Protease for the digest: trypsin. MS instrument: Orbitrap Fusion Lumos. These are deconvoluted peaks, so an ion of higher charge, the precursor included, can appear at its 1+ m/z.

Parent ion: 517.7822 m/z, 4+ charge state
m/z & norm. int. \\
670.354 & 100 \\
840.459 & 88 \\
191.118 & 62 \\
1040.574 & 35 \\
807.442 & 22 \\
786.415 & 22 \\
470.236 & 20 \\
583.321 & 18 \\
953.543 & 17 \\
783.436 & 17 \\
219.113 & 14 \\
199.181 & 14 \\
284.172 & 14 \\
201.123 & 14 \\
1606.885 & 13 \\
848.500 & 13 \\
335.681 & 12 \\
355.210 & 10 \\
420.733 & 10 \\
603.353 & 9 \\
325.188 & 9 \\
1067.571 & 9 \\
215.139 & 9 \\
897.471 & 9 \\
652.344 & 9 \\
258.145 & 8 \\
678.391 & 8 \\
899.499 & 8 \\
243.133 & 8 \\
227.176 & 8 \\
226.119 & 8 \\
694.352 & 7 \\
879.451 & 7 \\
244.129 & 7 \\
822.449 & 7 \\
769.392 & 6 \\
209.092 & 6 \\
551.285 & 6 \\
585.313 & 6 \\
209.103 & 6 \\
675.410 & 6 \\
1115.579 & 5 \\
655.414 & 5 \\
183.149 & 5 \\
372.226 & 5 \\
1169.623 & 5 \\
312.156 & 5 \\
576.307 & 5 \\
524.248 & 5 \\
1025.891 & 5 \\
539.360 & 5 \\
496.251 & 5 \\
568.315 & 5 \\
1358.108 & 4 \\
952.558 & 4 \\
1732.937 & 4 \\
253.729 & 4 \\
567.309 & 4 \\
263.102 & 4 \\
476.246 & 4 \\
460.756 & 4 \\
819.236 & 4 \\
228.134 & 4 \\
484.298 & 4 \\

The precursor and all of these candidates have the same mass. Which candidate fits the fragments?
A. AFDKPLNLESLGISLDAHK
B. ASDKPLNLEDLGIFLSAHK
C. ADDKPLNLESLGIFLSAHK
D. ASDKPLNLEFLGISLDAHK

Result: A, AFDKPLNLESLGISLDAHK. b and y ions with a match: 18 for A, 2 for B, 2 for C and 11 for D.

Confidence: almost certain
Fragment assignments: y2 284.17; y3 355.21; y4 470.24; y5 583.32; y6 670.35; y6(2+) 335.68; y7 783.44; y8 840.46; y8(2+) 420.73; y9 953.54; y10 1040.57; y11 1169.62; y11(2+) 585.31; y15 1606.89; b2 219.11; b7 786.42; b8 899.50; b10 1115.58; y6-H2O 652.34; y8-H2O 822.45; y11-H2O(2+) 576.31; b7-NH3 769.39; a2 191.12; int. SL 201.12; int. AH 209.10; int. LE-CO 215.14; int. LN 228.13; int. LE 243.13; int. DK 244.13; int. SLG 258.15; int. FD 263.10; int. PLN 325.19